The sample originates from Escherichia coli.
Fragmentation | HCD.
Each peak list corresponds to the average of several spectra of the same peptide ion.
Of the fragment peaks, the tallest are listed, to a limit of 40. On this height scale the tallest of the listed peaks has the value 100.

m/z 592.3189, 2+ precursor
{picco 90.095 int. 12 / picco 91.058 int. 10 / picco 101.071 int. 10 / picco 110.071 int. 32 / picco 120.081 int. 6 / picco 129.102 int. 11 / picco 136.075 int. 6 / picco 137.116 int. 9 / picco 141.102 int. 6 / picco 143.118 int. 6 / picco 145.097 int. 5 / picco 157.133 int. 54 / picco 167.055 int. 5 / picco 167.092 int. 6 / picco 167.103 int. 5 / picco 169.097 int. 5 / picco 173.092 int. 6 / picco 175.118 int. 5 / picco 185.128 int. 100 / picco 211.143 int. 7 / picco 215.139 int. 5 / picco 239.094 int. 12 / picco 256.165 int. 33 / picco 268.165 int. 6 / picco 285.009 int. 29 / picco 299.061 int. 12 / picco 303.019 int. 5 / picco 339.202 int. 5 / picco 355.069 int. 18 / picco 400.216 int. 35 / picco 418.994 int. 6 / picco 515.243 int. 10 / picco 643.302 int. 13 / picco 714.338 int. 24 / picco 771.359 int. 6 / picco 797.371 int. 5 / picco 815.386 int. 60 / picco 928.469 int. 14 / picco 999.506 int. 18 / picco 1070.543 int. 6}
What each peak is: 400.216: y3; 515.243: y4; 643.302: y5; 714.338: y6; 815.386: y7; 928.469: y8; 1070.543: y10; 185.128: b2; 256.165: b3; 999.506: b10; 797.371: y7-H2O; 157.133: a2; 145.097: TA-CO internal; 173.092: TA internal; 215.139: IT internal; 101.071: imm(Q)
Sequences that fit:
- LAAITAQDSQR(+10.01) (0.99)
Formula: C42[13C]6H84N12[15N]4O18
Matched intensity: 63%
Backbone bonds with an ion: 9 of 10